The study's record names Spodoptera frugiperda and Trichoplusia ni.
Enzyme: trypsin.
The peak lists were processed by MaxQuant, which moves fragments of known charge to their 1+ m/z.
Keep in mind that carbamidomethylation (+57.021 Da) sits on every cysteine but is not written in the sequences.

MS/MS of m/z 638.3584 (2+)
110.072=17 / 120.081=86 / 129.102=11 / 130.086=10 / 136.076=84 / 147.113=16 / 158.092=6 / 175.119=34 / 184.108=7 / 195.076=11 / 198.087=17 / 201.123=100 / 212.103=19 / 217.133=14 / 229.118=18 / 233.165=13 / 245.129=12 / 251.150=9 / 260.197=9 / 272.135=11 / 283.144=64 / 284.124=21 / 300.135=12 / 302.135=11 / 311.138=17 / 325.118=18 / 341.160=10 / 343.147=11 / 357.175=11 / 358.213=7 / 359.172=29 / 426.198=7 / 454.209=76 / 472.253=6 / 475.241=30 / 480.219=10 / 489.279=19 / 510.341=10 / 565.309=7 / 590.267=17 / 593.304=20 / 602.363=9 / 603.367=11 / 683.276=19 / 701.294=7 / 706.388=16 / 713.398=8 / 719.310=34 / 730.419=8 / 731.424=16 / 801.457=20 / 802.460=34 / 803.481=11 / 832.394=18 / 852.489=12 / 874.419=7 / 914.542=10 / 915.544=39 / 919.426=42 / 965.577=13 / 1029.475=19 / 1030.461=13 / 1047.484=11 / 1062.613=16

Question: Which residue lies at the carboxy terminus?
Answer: The residue is lysine (K).

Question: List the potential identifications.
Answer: YFLDQVHIIK - 0.99

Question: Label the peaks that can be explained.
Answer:
Imm-F 120.081
Imm-Y 136.076
a2 283.144
b2 311.138
Imm-H 110.072
y1 147.113
y8 965.577
y7 852.489
y1-H2O 129.102
internal LDQ 357.175
y4 510.341
internal DQVH 480.219
y1-NH3 130.086
y2 260.197
b9(2+) 565.309

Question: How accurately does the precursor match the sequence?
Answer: The computed m/z is 638.3584; the error is therefore 0.0 ppm.

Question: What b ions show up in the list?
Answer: b2 and b9.

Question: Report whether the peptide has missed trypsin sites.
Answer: Missed cleavages: none.

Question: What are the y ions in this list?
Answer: y1, y2, y4, y7 and y8.